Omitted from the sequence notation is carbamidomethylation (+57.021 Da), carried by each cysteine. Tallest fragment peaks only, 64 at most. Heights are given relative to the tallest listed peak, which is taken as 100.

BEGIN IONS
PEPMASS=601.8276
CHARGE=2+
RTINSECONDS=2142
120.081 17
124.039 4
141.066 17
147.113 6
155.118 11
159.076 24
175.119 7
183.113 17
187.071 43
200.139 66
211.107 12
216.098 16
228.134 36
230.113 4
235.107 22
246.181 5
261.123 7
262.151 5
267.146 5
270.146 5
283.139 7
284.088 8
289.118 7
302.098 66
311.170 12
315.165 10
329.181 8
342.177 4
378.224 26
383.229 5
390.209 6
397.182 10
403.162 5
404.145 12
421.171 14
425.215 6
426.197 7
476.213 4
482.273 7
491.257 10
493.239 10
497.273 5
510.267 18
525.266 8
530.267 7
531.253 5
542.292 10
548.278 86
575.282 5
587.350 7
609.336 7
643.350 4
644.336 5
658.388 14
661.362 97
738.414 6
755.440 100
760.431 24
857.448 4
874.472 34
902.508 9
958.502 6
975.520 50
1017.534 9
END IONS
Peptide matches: {"NLTNVLGTQSR": "99%"}
Formula: C49H87N17O18
Calculated mass: 1201.6415 Da
Protein: Lactosylceramide 4-alpha-galactosyltransferase (A4GALT, Q9NPC4)
Precursor neutral mass: 1201.641 Da
Order not shown by the fragments: N1-L2
Marked peaks: [(661.362, "y6"), (548.278, "y5"), (200.139, "a2"), (975.520, "y9"), (228.134, "b2"), (874.472, "y8"), (159.076, "internal-GT"), (760.431, "y7"), (141.066, "internal-GT-H2O"), (216.098, "internal-TN"), (211.107, "b2-NH3"), (311.170, "b3-H2O"), (542.292, "b5"), (491.257, "y4"), (315.165, "internal-TNV"), (329.181, "b3"), (525.266, "b5-NH3"), (175.119, "y1"), (426.197, "b4-NH3"), (530.267, "y5-H2O"), (958.502, "y9-NH3"), (425.215, "b4-H2O"), (390.209, "y3"), (262.151, "y2"), (531.253, "y5-NH3"), (644.336, "y6-NH3"), (643.350, "y6-H2O"), (230.113, "internal-TQ"), (857.448, "y8-NH3")]

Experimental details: Organism: Homo sapiens. Digestion was done with trypsin. Spectra were acquired by HCD fragmentation.